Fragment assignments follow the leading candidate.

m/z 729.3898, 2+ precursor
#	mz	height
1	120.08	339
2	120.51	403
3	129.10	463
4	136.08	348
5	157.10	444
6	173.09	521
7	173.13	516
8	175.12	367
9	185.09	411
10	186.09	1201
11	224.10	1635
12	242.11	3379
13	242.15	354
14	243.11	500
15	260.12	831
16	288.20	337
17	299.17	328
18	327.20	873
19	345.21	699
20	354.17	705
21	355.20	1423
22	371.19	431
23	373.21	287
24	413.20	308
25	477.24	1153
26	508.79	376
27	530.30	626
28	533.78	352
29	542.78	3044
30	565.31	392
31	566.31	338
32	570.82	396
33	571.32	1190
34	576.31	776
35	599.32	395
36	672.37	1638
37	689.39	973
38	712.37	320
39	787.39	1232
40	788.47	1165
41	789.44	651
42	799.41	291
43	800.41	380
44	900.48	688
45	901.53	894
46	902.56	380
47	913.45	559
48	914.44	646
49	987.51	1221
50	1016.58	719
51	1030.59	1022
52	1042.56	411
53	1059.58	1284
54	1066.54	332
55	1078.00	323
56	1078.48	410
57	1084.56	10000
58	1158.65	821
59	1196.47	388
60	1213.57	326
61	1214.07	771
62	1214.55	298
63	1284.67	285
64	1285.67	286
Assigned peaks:
175.12  y1 +R
288.20  y2 +L
571.32  y5 +PGE
672.37  y6 +T
787.39  y7 +D
900.48  y8 +L
987.51  y9 +S
1084.56  y10 +P
542.78  y10^2
599.32  y11^2 +L
1284.67  y12 +S
173.09  b2 +AT
260.12  b3 +S
373.21  b4 +L
1066.54  y10-H2O
533.78  y10-H2O^2
242.11  b3-H2O
355.20  b4-H2O
345.21  a4
157.10  int PS-CO
185.09  int PS
413.20  int PSLD
1285.67  y12 13C
Likeliest peptide: ATSLPSLDTPGELR picked at isotope +1 - 90%
PTMs: none; Intensity explained: 54%

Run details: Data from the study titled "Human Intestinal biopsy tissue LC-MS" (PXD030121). Sample species: Homo sapiens. Conditions of this sample: material: colon biopsy tissue; clinical group: severe ulcerative colitis; treatment: none (no infliximab history). Enzyme used for proteolysis: trypsin. Instrument used: Orbitrap Exploris 480. Fragmentation used: HCD.